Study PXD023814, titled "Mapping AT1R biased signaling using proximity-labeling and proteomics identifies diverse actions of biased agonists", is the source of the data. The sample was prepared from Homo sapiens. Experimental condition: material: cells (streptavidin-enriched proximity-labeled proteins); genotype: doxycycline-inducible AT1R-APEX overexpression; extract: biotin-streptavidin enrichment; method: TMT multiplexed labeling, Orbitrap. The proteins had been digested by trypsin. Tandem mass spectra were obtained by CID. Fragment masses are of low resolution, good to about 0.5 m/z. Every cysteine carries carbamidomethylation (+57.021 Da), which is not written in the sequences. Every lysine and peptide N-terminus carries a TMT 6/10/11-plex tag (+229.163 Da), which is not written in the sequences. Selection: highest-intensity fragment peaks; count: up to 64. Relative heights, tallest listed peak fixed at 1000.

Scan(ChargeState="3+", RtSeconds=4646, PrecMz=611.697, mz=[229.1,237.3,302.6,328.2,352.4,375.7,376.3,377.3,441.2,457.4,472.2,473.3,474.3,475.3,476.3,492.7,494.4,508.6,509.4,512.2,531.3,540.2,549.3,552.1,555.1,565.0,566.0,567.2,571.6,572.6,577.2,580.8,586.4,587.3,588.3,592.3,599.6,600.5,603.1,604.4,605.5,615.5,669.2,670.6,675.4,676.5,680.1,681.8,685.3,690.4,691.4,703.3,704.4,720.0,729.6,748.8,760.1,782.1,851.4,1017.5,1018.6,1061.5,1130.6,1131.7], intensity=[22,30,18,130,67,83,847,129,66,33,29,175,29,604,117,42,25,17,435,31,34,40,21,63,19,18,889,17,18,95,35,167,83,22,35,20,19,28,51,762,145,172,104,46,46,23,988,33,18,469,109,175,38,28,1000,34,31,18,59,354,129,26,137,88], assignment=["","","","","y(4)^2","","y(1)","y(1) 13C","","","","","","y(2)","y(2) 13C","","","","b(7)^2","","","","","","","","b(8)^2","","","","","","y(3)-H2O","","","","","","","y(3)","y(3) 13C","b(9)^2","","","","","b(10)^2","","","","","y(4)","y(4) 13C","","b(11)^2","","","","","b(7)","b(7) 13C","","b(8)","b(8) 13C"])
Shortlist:
1) VYALPEDLVEVK: likely
2) IYALPDDLVEVK: unlikely
More than one peptide fits the precursor and some of the fragments.